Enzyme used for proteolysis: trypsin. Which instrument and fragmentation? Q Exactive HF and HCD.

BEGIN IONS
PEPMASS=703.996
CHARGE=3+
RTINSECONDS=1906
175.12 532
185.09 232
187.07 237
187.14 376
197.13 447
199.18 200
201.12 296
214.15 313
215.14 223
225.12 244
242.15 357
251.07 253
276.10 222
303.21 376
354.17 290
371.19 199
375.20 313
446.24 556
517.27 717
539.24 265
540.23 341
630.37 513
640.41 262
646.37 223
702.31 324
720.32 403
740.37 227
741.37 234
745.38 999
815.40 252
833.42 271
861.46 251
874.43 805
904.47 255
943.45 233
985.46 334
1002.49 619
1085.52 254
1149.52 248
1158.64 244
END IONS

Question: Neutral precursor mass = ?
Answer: By the relation M = (m/z − 1.00728) × 3, M is 2108.966 Da.

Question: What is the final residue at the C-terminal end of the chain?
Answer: Arginine (R).

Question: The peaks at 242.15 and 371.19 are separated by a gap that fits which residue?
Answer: Gap: 129.04 | Match: glutamate (E) | Residue mass: 129.04

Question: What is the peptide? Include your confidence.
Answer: QLEADYLQM(+15.99)QEDLAAAER (0.99)

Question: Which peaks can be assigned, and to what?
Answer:
m/z 175.12: y1
m/z 187.07: AD internal
m/z 214.15: a2
m/z 225.12: b2-NH3
m/z 242.15: b2
m/z 276.10: QM(+15.99) internal
m/z 354.17: b3-NH3
m/z 371.19: b3
m/z 375.20: y3
m/z 446.24: y4
m/z 517.27: y5
m/z 539.24: b5-H2O
m/z 540.23: b5-NH3
m/z 702.31: b6-H2O
m/z 720.32: b6
m/z 745.38: y7
m/z 815.40: b7-H2O
m/z 874.43: y8
m/z 943.45: b8-H2O
m/z 985.46: y9-NH3
m/z 1002.49: y9
m/z 1085.52: y10-CH4SO
m/z 1149.52: y10